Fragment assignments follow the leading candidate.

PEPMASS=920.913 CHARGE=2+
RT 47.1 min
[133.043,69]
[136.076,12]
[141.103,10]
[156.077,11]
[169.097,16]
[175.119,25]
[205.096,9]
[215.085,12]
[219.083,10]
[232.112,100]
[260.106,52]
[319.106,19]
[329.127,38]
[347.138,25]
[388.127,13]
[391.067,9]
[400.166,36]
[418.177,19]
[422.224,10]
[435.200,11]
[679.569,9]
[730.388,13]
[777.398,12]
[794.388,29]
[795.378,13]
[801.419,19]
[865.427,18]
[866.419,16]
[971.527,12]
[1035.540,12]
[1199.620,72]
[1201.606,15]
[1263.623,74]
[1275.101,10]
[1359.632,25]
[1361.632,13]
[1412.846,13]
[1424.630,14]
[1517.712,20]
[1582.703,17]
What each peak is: y_1 = 175.119; y_6 = 794.388; y_7 = 865.427; y_9 = 1035.540; y_11 = 1263.623; b_2 = 260.106; b_3 = 347.138; b_4 = 418.177; y_6-64 = 730.388; y_9-64 = 971.527; y_11-64 = 1199.620; b_3-18 = 329.127; b_4-18 = 400.166; a_1 = 133.043; a_2 = 232.112; internal AP-28 = 141.103; internal AP = 169.097; internal SAC(+57.02) = 319.106
Putative peptide: C(+57.02)VSAC(+57.02)PMGLAPLM(+15.99)FDR - very high, 99%
Modified residues: carbamidomethylation on C1, carbamidomethylation on C5 and oxidation on M13
Chemical formula: C77H125N21O23S4
Monoisotopic mass: 1839.8140 Da
Share of listed intensity explained: 69%
Cleavages seen: 8 of 15
Measured neutral mass: 1839.811 Da

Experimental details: enzyme=trypsin. Fragmentation was carried out by HCD, with Q Exactive HF as the instrument.